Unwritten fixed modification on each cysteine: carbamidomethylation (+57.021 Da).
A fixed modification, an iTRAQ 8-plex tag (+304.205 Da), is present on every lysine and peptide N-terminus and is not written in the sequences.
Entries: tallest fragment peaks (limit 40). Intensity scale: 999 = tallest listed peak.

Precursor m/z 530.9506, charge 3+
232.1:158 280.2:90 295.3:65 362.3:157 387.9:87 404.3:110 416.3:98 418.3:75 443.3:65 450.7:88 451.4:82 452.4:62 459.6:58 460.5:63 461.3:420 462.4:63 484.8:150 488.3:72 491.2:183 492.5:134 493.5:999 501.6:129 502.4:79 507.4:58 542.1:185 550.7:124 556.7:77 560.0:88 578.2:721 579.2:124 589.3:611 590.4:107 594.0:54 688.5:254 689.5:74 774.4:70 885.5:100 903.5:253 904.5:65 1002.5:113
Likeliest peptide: GVQVET[Dehydrated]ISSGDGR, 80% / GVQVE[Dehydrated]TISSGDGR, 10%
Too few site-determining ions to place the modification firmly.
Protein match: Peptidyl-prolyl cis-trans isomerase FKBP1A (Fkbp1a, Q62658)
Neutral mass: 1589.830 Da
Fragment assignments (first sequence):
232.1,y2+
362.3,b1+
387.9,y8++
404.3,y4+
450.7,b6++
461.3,b2+
462.4,b2+ isotope
491.2,y5+
501.6,y10++
507.4,b7++
542.1,b8-H2O++
550.7,b8++
578.2,y6+
579.2,y6+ isotope
589.3,b3+
590.4,b3+ isotope
688.5,b4+
689.5,b4+ isotope
774.4,y8+
903.5,y9+
904.5,y9+ isotope
1002.5,y10+

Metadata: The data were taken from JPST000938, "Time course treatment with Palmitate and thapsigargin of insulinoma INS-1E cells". This one is from Rattus rattus. Digestion: trypsin. Mass spectrometer: LTQ Orbitrap Velos. Fragmentation method: CID. The fragment scans are low resolution (about ±0.5 m/z).